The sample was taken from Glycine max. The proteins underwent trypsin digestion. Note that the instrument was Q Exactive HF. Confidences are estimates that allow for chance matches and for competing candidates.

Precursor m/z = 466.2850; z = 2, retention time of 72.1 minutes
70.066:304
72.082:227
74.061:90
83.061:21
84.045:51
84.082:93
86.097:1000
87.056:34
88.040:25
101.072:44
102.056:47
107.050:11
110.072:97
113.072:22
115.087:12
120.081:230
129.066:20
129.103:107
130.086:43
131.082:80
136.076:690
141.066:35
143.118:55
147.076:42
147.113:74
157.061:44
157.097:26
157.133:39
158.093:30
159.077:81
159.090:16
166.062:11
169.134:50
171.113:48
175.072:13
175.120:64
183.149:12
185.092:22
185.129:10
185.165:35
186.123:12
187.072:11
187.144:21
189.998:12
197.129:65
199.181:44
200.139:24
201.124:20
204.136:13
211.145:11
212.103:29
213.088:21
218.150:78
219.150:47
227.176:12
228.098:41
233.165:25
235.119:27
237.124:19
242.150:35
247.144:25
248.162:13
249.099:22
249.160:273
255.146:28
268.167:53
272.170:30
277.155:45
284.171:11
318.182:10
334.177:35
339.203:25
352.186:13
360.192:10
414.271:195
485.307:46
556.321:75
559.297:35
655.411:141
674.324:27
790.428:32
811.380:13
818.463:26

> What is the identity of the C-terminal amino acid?
Residue: lysine (K).

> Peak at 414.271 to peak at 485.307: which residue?
Between the peaks lies a gap of 71.036, matching alanine (A), for which the residue mass is 71.037.

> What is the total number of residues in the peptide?
Its length is 9 residues.

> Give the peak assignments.
imm(L/I): 86.10
imm(Y): 136.08
imm(P): 70.07
a2: 249.16
imm(V): 72.08
y4: 414.27
y7: 655.41
y1-H2O: 129.10
imm(K-NH3): 84.08
y2: 218.15
y1: 147.11
internal PV: 197.13
internal GL-CO: 143.12
internal APV: 268.17
internal PV-CO: 169.13
internal GL: 171.11
y5: 485.31
b2: 277.16
y1-NH3: 130.09
internal LA-CO: 157.13
b3: 334.18
internal GLA: 242.15
internal GLAP: 339.20
y2-H2O: 200.14
y2-NH3: 201.12
internal LA: 185.13

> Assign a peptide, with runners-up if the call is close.
LYGLAPVAK [near certain, 99%]

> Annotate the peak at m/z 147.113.
m/z 147.113 is identified as y1, representing the last residue (K), charge 1+.